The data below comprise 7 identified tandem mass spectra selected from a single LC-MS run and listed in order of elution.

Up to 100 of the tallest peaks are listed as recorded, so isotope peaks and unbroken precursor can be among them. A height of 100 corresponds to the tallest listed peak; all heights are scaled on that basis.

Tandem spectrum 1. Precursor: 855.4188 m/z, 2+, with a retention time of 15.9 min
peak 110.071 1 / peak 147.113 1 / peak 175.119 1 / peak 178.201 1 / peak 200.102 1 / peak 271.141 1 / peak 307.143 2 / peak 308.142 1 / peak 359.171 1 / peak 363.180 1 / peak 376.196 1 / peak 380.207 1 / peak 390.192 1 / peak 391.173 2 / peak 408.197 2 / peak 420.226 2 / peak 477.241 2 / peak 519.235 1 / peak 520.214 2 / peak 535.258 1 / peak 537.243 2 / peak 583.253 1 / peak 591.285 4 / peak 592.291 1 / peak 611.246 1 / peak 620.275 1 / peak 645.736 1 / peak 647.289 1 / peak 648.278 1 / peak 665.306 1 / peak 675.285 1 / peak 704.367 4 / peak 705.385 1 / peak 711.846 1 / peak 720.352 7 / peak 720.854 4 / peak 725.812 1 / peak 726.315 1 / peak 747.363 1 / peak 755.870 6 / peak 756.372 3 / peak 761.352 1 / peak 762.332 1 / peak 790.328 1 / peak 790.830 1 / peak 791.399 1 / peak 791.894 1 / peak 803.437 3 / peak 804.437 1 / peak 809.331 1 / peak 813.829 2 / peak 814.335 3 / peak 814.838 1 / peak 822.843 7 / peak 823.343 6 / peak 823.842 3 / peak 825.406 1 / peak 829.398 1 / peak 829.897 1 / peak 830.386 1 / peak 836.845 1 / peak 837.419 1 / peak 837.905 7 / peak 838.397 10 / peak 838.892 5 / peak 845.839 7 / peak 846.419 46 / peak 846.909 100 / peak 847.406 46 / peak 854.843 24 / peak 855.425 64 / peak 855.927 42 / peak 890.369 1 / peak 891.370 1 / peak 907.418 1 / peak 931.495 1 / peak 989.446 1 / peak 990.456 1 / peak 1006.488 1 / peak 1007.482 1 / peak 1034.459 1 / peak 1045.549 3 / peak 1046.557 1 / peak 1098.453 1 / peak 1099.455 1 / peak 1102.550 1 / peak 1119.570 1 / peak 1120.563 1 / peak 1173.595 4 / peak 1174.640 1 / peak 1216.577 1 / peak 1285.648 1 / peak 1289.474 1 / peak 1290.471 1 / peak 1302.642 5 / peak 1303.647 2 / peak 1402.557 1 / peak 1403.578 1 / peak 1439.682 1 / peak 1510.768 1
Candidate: QAAHEQNQVLNTNSR (prob. 99%)
PTMs: none
Share of listed intensity explained: 78%
Marked peaks: 110.071 (H immonium), 175.119 (y1+), 200.102 (b2+), 271.141 (b3+), 359.171 (y3-NH3+), 376.196 (y3+), 380.207 (a4+), 390.192 (b4-H2O+), 391.173 (b4-NH3+), 408.197 (b4+), 477.241 (y4+), 519.235 (b5-H2O+), 520.214 (b5-NH3+), 537.243 (b5+), 591.285 (y5+), 592.291 (y5+ isotope), 647.289 (b6-H2O+), 648.278 (b6-NH3+), 665.306 (b6+), 704.367 (y6+), 711.846 (y12-NH3++), 720.352 (y12++), 720.854 (y12++ isotope), 747.363 (y13-NH3++), 755.870 (y13++), 756.372 (y13++ isotope), 791.399 (y14++), 791.894 (y14++ isotope), 803.437 (y7+), 804.437 (y7+ isotope), 846.419 (precursor-H2O++), 846.909 (precursor-NH3++), 847.406 (precursor-NH3++ isotope), 855.425 (precursor++), 855.927 (precursor++ isotope), 890.369 (b8-NH3+), 891.370 (b8-NH3+ isotope), 931.495 (y8+), 989.446 (b9-NH3+), 990.456 (b9-NH3+ isotope), 1045.549 (y9+), 1046.557 (y9+ isotope), 1173.595 (y10+), 1216.577 (b11-NH3+), 1302.642 (y11+), 1303.647 (y11+ isotope), 1439.682 (y12+)

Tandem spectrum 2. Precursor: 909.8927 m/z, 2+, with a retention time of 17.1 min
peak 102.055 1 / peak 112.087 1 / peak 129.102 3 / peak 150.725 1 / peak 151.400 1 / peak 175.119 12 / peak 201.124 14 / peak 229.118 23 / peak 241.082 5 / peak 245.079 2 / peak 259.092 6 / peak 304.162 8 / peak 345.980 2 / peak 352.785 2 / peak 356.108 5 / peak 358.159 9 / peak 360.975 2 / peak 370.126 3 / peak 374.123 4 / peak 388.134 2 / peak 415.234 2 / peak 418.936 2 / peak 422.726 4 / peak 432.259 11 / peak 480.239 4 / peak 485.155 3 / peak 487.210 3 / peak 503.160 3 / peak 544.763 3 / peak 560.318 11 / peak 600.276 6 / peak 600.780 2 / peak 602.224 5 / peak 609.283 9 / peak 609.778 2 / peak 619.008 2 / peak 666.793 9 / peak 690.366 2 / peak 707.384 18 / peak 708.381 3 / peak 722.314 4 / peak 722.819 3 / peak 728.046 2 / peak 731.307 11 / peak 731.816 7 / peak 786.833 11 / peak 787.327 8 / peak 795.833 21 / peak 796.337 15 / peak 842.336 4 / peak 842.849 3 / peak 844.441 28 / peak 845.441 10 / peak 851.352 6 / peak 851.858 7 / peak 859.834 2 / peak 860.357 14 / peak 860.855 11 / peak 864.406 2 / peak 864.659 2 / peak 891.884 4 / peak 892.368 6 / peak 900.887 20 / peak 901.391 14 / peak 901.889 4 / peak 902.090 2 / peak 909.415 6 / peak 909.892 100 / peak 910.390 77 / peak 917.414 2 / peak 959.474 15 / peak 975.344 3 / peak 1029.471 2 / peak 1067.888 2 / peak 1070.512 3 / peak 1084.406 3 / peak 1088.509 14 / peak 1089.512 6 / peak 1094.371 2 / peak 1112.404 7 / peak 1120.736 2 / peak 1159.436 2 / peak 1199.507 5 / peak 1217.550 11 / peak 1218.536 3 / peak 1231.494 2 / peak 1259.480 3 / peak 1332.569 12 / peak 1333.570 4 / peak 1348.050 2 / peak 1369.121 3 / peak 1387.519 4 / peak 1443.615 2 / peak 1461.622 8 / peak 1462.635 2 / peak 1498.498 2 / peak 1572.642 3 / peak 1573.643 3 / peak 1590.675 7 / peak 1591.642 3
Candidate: VEEEDEEDHFQKER (prob. 99%)
PTMs: none
Share of listed intensity explained: 86%
Marked peaks: 102.055 (E immonium), 112.087 (R-NH3 immonium), 175.119 (y1+), 201.124 (a2+), 229.118 (b2+), 241.082 (int(EE-H2O)), 245.079 (int(ED)), 259.092 (int(EE)), 304.162 (y2+), 356.108 (int(EED-H2O)), 358.159 (b3+), 370.126 (int(EEE-H2O)), 374.123 (int(EED)), 388.134 (int(EEE)), 415.234 (y3-NH3+), 432.259 (y3+), 480.239 (y7++), 487.210 (b4+), 503.160 (int(EEED)), 544.763 (y8++), 560.318 (y4+), 600.276 (y9-H2O++), 600.780 (y9-H2O++ isotope), 602.224 (b5+), 609.283 (y9++), 666.793 (y10++), 690.366 (y5-NH3+), 707.384 (y5+), 708.381 (y5+ isotope), 722.314 (y11-H2O++), 722.819 (y11-H2O++ isotope), 731.307 (y11++), 786.833 (y12-H2O++), 795.833 (y12++), 796.337 (y12++ isotope), 844.441 (y6+), 845.441 (y6+ isotope), 851.352 (y13-H2O++), 851.858 (y13-NH3++), 860.357 (y13++), 860.855 (y13++ isotope), 900.887 (precursor-H2O++), 901.391 (precursor-H2O++ isotope), 901.889 (precursor-H2O++ 2nd isotope), 909.892 (precursor++), 910.390 (precursor++ isotope), 959.474 (y7+), 975.344 (b8+), 1070.512 (y8-H2O+), 1084.406 (a9+), 1088.509 (y8+), 1089.512 (y8+ isotope), 1094.371 (b9-H2O+), 1112.404 (b9+), 1217.550 (y9+), 1259.480 (b10+), 1332.569 (y10+), 1333.570 (y10+ isotope), 1387.519 (b11+), 1443.615 (y11-H2O+), 1461.622 (y11+), 1462.635 (y11+ isotope), 1572.642 (y12-H2O+), 1573.643 (y12-NH3+), 1590.675 (y12+)

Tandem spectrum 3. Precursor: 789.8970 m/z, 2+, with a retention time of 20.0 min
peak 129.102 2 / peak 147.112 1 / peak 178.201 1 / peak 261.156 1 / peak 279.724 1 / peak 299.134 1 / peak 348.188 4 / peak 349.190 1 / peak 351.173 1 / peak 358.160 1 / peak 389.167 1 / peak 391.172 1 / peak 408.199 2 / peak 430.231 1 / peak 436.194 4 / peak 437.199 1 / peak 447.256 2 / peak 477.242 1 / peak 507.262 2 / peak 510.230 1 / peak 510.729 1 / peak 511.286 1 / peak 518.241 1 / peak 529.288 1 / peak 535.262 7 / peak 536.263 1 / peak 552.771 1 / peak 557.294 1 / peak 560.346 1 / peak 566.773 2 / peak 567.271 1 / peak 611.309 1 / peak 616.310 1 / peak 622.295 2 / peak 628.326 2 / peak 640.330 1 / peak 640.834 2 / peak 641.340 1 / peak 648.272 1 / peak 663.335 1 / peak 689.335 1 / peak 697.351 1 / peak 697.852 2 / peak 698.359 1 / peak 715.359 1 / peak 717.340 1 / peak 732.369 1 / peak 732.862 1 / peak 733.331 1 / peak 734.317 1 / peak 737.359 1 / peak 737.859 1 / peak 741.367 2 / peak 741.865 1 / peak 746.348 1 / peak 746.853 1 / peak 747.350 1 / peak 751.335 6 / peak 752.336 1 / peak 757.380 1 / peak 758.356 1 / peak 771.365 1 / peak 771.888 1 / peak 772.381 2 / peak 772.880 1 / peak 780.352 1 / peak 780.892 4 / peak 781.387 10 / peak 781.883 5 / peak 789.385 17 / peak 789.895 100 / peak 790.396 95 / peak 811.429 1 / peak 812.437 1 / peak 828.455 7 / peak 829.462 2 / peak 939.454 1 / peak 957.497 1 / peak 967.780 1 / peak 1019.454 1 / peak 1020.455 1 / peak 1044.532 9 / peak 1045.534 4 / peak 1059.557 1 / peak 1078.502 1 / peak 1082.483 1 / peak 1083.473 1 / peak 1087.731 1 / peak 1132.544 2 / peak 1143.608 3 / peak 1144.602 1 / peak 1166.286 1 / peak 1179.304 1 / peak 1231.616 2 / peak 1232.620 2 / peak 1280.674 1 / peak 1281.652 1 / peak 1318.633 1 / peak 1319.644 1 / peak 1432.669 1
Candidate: PSNHVSEPGNIVSNK (prob. 99%)
PTMs: none
Share of listed intensity explained: 87%
Marked peaks: 129.102 (y1-H2O+), 147.112 (y1+), 261.156 (y2+), 299.134 (b3+), 348.188 (y3+), 349.190 (y3+ isotope), 408.199 (a4+), 430.231 (y4-NH3+), 436.194 (b4+), 437.199 (b4+ isotope), 447.256 (y4+), 510.230 (b10++), 510.729 (b10++ isotope), 518.241 (b5-NH3+), 535.262 (b5+), 536.263 (b5+ isotope), 560.346 (y5+), 566.773 (b11++), 567.271 (b11++ isotope), 616.310 (b12++), 622.295 (b6+), 640.834 (y12++), 641.340 (y12++ isotope), 689.335 (y13-NH3++), 697.852 (y13++), 698.359 (y13++ isotope), 732.369 (y14-H2O++), 733.331 (b7-H2O+), 734.317 (b7-NH3+), 741.367 (y14++), 741.865 (y14++ isotope), 751.335 (b7+), 752.336 (b7+ isotope), 780.892 (precursor-H2O++), 781.387 (precursor-NH3++), 781.883 (precursor-NH3++ isotope), 789.895 (precursor++), 790.396 (precursor++ isotope), 811.429 (y8-NH3+), 812.437 (y8-NH3+ isotope), 828.455 (y8+), 829.462 (y8+ isotope), 957.497 (y9+), 1019.454 (b10+), 1020.455 (b10+ isotope), 1044.532 (y10+), 1045.534 (y10+ isotope), 1132.544 (b11+), 1143.608 (y11+), 1144.602 (y11+ isotope), 1231.616 (b12+), 1232.620 (b12+ isotope), 1280.674 (y12+), 1318.633 (b13+), 1319.644 (b13+ isotope), 1432.669 (b14+)

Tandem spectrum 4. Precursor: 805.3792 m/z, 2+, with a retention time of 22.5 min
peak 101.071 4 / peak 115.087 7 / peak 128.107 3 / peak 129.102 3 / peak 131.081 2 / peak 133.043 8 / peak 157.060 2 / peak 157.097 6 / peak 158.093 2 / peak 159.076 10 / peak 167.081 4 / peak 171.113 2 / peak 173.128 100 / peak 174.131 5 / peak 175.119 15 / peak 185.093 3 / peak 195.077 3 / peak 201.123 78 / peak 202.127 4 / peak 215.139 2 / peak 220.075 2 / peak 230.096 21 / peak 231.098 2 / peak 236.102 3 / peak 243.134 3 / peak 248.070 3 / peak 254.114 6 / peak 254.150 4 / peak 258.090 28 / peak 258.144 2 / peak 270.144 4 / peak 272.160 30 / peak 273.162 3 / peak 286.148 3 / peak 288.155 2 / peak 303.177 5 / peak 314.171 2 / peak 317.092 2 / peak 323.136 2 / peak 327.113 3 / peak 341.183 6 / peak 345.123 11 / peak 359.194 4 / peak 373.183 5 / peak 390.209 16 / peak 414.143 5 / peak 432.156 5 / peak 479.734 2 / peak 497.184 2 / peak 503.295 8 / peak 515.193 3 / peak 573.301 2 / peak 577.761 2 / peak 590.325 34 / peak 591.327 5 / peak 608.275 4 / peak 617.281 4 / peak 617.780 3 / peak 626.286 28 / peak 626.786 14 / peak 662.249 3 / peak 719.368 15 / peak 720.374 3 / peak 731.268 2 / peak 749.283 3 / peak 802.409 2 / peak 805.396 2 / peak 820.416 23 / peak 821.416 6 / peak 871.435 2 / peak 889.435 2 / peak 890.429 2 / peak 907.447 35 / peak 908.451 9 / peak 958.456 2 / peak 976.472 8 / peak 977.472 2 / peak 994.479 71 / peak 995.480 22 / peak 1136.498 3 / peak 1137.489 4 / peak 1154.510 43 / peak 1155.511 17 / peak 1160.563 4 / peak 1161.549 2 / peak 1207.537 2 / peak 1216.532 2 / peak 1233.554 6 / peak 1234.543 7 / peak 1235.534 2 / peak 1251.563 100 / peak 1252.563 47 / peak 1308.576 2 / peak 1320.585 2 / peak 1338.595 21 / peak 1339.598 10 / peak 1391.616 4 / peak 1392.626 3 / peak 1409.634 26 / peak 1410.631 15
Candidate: TVASPC(cam)SSTESLSQR (prob. 99%)
PTMs: carbamidomethylation on C6
Share of listed intensity explained: 93%
Marked peaks: 101.071 (Q immonium), 131.081 (int(AS-CO)), 133.043 (C(cam) immonium), 157.097 (int(SP-CO)), 158.093 (y1-NH3+), 159.076 (int(AS)), 167.081 (int(SP-H2O)), 171.113 (int(VA)), 173.128 (a2+), 174.131 (a2+ isotope), 175.119 (y1+), 185.093 (int(SP)), 201.123 (b2+), 202.127 (b2+ isotope), 220.075 (int(C(cam)S-CO)), 230.096 (int(PC(cam)-CO)), 231.098 (int(TE)), 248.070 (int(C(cam)S)), 254.150 (b3-H2O+), 258.090 (int(PC(cam))), 258.144 (int(VAS)), 270.144 (int(SLS-H2O)), 272.160 (b3+), 273.162 (b3+ isotope), 286.148 (y2-NH3+), 288.155 (int(SLS)), 303.177 (y2+), 327.113 (int(SPC(cam)-H2O)), 341.183 (b4-H2O+), 345.123 (int(SPC(cam))), 359.194 (b4+), 373.183 (y3-NH3+), 390.209 (y3+), 432.156 (int(SPC(cam)S)), 503.295 (y4+), 573.301 (y5-NH3+), 577.761 (y10++), 590.325 (y5+), 591.327 (y5+ isotope), 617.281 (y11-H2O++), 617.780 (y11-H2O++ isotope), 626.286 (y11++), 626.786 (y11++ isotope), 662.249 (int(PC(cam)SSTE)), 719.368 (y6+), 720.374 (y6+ isotope), 802.409 (y7-H2O+), 820.416 (y7+), 821.416 (y7+ isotope), 889.435 (y8-H2O+), 907.447 (y8+), 908.451 (y8+ isotope), 976.472 (y9-H2O+), 977.472 (y9-H2O+ isotope), 994.479 (y9+), 995.480 (y9+ isotope), 1136.498 (y10-H2O+), 1137.489 (y10-NH3+), 1154.510 (y10+), 1155.511 (y10+ isotope), 1233.554 (y11-H2O+), 1234.543 (y11-NH3+), 1251.563 (y11+), 1252.563 (y11+ isotope), 1320.585 (y12-H2O+), 1338.595 (y12+), 1339.598 (y12+ isotope), 1391.616 (y13-H2O+), 1392.626 (y13-H2O+ isotope), 1409.634 (y13+), 1410.631 (y13+ isotope)

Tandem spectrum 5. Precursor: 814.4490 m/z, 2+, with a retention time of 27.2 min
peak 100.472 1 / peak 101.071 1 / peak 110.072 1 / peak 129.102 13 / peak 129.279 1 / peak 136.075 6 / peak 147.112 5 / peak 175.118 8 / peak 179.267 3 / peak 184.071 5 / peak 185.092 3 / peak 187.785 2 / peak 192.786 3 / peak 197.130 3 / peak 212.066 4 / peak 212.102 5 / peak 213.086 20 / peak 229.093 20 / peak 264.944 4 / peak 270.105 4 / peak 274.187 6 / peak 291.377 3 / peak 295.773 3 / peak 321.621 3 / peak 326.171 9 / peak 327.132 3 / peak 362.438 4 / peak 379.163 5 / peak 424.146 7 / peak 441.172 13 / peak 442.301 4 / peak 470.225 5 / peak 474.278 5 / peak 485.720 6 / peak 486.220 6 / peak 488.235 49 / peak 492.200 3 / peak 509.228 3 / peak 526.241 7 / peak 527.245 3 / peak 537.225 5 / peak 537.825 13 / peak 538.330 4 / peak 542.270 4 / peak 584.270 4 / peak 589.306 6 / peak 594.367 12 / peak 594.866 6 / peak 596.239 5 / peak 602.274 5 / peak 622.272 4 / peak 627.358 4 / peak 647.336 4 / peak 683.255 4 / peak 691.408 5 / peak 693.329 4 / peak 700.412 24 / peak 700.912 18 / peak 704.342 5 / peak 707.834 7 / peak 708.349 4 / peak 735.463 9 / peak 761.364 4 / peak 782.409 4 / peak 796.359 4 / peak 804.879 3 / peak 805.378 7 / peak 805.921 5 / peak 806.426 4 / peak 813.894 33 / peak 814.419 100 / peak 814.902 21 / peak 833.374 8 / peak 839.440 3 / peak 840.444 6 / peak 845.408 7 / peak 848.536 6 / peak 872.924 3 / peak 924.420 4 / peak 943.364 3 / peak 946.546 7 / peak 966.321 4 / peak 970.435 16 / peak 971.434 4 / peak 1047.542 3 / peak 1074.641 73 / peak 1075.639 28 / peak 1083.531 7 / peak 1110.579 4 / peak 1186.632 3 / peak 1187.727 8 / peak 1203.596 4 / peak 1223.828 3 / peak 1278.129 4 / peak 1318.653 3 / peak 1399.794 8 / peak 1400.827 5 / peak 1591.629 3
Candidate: NNPDIPELHRPVVK (prob. 99%)
PTMs: none
Share of listed intensity explained: 36%
Marked peaks: 110.072 (H immonium), 129.102 (y1-H2O+), 147.112 (y1+), 212.066 (b2-NH3+), 229.093 (b2+), 326.171 (int(PDI)), 327.132 (int(NPD)), 424.146 (b4-NH3+), 441.172 (b4+), 442.301 (y4+), 537.225 (b5-NH3+), 537.825 (y9++), 538.330 (y9++ isotope), 594.367 (y10++), 594.866 (y10++ isotope), 691.408 (y12-H2O++), 700.412 (y12++), 700.912 (y12++ isotope), 735.463 (y6+), 848.536 (y7+), 1074.641 (y9+), 1075.639 (y9+ isotope), 1187.727 (y10+), 1399.794 (y12+)

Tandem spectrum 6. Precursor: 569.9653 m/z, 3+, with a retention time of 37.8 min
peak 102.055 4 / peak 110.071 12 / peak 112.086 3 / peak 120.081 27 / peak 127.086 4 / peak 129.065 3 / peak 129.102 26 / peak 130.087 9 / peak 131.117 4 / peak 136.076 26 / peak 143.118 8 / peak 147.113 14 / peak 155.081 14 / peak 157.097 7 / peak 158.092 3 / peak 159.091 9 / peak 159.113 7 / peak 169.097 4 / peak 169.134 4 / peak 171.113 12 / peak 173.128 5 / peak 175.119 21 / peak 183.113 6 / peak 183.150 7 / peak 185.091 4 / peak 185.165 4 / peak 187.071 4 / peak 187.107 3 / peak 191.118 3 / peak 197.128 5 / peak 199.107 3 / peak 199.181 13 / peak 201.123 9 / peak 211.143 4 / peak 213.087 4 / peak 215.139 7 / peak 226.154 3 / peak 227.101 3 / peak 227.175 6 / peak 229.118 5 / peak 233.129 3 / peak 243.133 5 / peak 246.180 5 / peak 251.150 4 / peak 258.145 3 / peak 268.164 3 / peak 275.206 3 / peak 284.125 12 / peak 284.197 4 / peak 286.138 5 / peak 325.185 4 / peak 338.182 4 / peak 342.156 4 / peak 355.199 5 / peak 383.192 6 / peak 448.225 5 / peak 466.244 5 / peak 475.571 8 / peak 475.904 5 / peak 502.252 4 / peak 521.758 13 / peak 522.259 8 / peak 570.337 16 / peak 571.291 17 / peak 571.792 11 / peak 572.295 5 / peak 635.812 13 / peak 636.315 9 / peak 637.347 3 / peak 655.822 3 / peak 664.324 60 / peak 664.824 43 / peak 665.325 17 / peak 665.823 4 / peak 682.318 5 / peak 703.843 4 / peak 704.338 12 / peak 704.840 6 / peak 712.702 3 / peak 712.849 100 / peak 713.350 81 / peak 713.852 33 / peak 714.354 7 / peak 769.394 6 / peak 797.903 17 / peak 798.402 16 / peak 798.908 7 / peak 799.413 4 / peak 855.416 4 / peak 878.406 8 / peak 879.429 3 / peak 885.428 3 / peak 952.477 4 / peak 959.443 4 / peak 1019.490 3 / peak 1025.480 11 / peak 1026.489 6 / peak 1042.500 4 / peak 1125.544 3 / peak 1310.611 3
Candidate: LGLPGEVFGRSEQYR (prob. 99%)
PTMs: none
Share of listed intensity explained: 71%
Marked peaks: 102.055 (E immonium), 112.086 (R-NH3 immonium), 120.081 (F immonium), 127.086 (int(PG-CO)), 136.076 (Y immonium), 143.118 (a2+), 155.081 (int(PG)), 158.092 (y1-NH3+), 171.113 (b2+), 175.119 (y1+), 183.150 (int(LP-CO)), 187.071 (int(GE)), 201.123 (int(EV-CO)), 211.143 (int(LP)), 229.118 (int(EV)), 268.164 (int(GLP)), 284.125 (int(PGE)), 284.197 (b3+), 286.138 (int(GEV)), 325.185 (int(GLPG)), 338.182 (y2+), 383.192 (int(PGEV)), 448.225 (y7++), 466.244 (y3+), 475.571 (y12+++), 475.904 (y12+++ isotope), 521.758 (y8++), 522.259 (y8++ isotope), 635.812 (y10++), 636.315 (y10++ isotope), 664.324 (y11++), 664.824 (y11++ isotope), 665.325 (y11++ 2nd isotope), 665.823 (y11++ 3rd isotope), 682.318 (y5+), 703.843 (y12-H2O++), 704.338 (y12-NH3++), 704.840 (y12-NH3++ isotope), 712.849 (y12++), 713.350 (y12++ isotope), 713.852 (y12++ 2nd isotope), 714.354 (y12++ 3rd isotope), 769.394 (y13++), 797.903 (y14++), 798.402 (y14++ isotope), 798.908 (y14++ 2nd isotope), 799.413 (y14++ 3rd isotope), 878.406 (y7-NH3+), 1025.480 (y8-NH3+), 1026.489 (y8-NH3+ isotope), 1042.500 (y8+), 1310.611 (y11-NH3+)

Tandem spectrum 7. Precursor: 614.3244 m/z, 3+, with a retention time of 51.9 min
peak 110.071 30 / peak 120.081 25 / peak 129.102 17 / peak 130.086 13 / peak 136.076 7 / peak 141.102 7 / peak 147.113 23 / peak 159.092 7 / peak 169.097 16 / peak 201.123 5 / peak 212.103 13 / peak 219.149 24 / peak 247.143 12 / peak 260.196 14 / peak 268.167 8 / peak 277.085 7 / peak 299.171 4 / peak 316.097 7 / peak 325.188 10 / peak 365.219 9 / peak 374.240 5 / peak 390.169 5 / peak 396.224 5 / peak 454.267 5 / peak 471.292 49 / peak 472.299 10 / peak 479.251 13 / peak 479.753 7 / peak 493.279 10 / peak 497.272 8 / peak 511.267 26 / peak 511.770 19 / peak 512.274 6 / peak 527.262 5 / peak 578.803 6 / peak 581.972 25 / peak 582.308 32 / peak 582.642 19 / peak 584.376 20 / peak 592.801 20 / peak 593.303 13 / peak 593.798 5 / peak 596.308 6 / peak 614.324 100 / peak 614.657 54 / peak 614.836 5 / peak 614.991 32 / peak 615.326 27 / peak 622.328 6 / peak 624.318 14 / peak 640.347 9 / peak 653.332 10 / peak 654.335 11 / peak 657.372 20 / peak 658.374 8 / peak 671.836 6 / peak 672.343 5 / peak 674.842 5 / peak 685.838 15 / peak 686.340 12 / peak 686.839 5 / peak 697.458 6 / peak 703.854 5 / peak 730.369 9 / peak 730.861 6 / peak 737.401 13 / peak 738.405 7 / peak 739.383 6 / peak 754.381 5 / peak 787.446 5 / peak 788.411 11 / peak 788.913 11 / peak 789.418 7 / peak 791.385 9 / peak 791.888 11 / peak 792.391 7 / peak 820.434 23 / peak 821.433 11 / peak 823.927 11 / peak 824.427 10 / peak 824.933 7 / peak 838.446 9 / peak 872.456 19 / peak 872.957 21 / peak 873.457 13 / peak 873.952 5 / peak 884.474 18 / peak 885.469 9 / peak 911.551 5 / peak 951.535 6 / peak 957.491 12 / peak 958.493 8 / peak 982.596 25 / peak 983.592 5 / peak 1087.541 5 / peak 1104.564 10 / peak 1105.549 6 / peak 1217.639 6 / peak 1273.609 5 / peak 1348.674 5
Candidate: PPAVQMLFHYWPNLK (prob. 99%)
PTMs: none
Share of listed intensity explained: 81%
Marked peaks: 110.071 (H immonium), 120.081 (F immonium), 129.102 (y1-H2O+), 130.086 (y1-NH3+), 136.076 (Y immonium), 141.102 (int(PA-CO)), 147.113 (y1+), 159.092 (W immonium), 169.097 (int(PA)), 212.103 (int(PN)), 260.196 (y2+), 268.167 (int(PAV)), 299.171 (int(AVQ)), 325.188 (int(PNL)), 365.219 (b4+), 374.240 (y3+), 396.224 (int(PAVQ)), 454.267 (y4-NH3+), 471.292 (y4+), 472.299 (y4+ isotope), 479.251 (y7++), 479.753 (y7++ isotope), 493.279 (b5+), 511.267 (b9++), 511.770 (b9++ isotope), 512.274 (b9++ 2nd isotope), 527.262 (int(PAVQM)), 581.972 (y14+++), 582.308 (y14+++ isotope), 582.642 (y14+++ 2nd isotope), 592.801 (b10++), 593.303 (b10++ isotope), 614.324 (precursor+++), 614.657 (precursor+++ isotope), 614.991 (precursor+++ 2nd isotope), 615.326 (precursor+++ 3rd isotope), 624.318 (b6+), 640.347 (y5-NH3+), 657.372 (y5+), 658.374 (y5+ isotope), 674.842 (y10++), 685.838 (b11++), 686.340 (b11++ isotope), 686.839 (b11++ 2nd isotope), 730.369 (y11-NH3++), 737.401 (b7+), 738.405 (b7+ isotope), 788.411 (y12++), 788.913 (y12++ isotope), 789.418 (y12++ 2nd isotope), 791.385 (b13++), 791.888 (b13++ isotope), 792.391 (b13++ 2nd isotope), 820.434 (y6+), 821.433 (y6+ isotope), 823.927 (y13++), 824.427 (y13++ isotope), 824.933 (y13++ 2nd isotope), 872.456 (y14++), 872.957 (y14++ isotope), 873.457 (y14++ 2nd isotope), 873.952 (y14++ 3rd isotope), 884.474 (b8+), 885.469 (b8+ isotope), 957.491 (y7+), 958.493 (y7+ isotope), 1087.541 (y8-NH3+), 1104.564 (y8+), 1217.639 (y9+), 1348.674 (y10+)

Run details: Conditions of this sample: run type: standard. Fragmentation type: HCD. Material: synthetic peptides.